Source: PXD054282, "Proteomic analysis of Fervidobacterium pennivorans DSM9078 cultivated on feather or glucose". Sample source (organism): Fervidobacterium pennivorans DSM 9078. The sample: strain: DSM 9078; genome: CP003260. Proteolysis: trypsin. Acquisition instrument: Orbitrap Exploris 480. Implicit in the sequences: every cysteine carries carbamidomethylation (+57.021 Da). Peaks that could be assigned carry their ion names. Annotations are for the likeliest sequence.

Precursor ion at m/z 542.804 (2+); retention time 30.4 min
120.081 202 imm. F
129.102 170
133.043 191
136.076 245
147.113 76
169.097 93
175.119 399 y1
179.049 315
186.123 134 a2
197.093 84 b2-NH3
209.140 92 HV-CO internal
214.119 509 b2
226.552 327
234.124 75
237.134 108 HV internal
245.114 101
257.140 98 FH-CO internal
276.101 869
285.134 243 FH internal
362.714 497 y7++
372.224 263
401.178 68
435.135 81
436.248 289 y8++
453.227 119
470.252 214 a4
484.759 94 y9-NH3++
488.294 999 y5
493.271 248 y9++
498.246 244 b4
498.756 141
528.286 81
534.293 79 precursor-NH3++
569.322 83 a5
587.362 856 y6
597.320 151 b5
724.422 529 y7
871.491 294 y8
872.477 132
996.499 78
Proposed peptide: VNFHVGAGKR 99%
Chemical formula: C48H77N17O12
Explained intensity: 65%
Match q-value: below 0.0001
Observed mass: 1083.593 Da
Cleavage: one end was not made by the enzyme
Residues whose order the peaks leave open: G6-K9